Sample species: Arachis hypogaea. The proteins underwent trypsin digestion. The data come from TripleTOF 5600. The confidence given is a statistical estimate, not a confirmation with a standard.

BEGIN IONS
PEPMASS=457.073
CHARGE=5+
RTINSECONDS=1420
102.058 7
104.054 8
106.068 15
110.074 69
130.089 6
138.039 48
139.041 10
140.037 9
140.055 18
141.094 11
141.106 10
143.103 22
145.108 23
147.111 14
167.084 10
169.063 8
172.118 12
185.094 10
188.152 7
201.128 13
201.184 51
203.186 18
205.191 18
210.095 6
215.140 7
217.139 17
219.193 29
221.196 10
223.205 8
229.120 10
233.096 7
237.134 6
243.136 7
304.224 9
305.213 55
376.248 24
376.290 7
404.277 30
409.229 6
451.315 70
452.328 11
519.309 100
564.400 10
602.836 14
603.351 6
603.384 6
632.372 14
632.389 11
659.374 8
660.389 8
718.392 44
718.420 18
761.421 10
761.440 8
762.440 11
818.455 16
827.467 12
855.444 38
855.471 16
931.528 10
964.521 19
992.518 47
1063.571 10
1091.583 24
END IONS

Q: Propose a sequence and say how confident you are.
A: (itraq8)-ALNDHHVLLEGTLLK(itraq8) [0.99]

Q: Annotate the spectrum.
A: whole tag 305.213, b1 376.248, y1 451.315, y2 564.400, b8^2 602.836, b9^2 659.374, b4 718.392, a6 964.521, b6 992.518, b7 1091.583

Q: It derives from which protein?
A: Fructose-bisphosphate aldolase (Ahy_A07g032979, T2B9M0), residues 211 to 225 (not unique: other genes encoding it, 4).

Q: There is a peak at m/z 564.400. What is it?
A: The ion observed at m/z 564.400 is y2. It represents the last 2 residues (LK), charge 1+.

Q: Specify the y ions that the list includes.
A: y1 and y2.